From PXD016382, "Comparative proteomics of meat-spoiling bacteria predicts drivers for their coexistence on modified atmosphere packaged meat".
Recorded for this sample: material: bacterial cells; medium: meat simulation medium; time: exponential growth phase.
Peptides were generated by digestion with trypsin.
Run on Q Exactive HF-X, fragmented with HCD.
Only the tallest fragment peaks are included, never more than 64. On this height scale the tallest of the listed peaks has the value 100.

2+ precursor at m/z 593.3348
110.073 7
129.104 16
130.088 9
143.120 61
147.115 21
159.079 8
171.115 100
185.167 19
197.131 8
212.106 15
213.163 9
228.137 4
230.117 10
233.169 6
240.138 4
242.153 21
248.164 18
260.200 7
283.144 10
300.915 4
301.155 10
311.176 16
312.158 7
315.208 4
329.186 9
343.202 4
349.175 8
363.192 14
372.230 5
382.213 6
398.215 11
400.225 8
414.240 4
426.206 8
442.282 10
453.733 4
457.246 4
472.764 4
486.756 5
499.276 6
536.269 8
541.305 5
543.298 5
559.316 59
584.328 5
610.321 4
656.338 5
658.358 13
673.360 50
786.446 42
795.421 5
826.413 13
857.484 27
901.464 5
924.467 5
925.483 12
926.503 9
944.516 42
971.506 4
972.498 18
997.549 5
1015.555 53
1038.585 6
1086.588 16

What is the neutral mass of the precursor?
Neutral mass: 1184.655 Da; formula: (m/z − 1.00728) × 2.

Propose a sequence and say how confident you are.
VAASAINPVDTK (firm, 99%)

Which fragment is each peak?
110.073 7 ?
129.104 16 y1-H2O
130.088 9 y1-NH3
143.120 61 a2
147.115 21 y1
159.079 8 int(AS)
171.115 100 b2
185.167 19 ?
197.131 8 int(PV)
212.106 15 int(NP)
213.163 9 ?
228.137 4 int(IN)
230.117 10 int(AAS)
233.169 6 ?
240.138 4 ?
242.153 21 b3
248.164 18 y2
260.200 7 ?
283.144 10 ?
300.915 4 ?
301.155 10 int(AASA)
311.176 16 b4-H2O
312.158 7 int(PVD)
315.208 4 ?
329.186 9 b4
343.202 4 int(ASAI)
349.175 8 ?
363.192 14 y3
372.230 5 a5
382.213 6 b5-H2O
398.215 11 ?
400.225 8 b5
414.240 4 ?
426.206 8 int(NPVD)
442.282 10 ?
453.733 4 ?
457.246 4 ?
472.764 4 y9 2+
486.756 5 ?
499.276 6 y10-H2O 2+
536.269 8 ?
541.305 5 y5-H2O
543.298 5 ?
559.316 59 y5
584.328 5 precursor-H2O 2+
610.321 4 ?
656.338 5 y6-NH3
658.358 13 ?
673.360 50 y6
786.446 42 y7
795.421 5 ?
826.413 13 ?
857.484 27 y8
901.464 5 ?
924.467 5 ?
925.483 12 ?
926.503 9 y9-H2O
944.516 42 y9
971.506 4 ?
972.498 18 ?
997.549 5 y10-H2O
1015.555 53 y10
1038.585 6 ?
1086.588 16 y11

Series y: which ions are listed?
y1, y2, y3, y5, y6, y7, y8, y9, y10 and y11.

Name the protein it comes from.
Zinc-type alcohol dehydrogenase-like protein (KII88_06370, A0AB35FZQ7, Leuconostoc gelidum), residues 54 to 65; it is shared, with other genes numbering 2.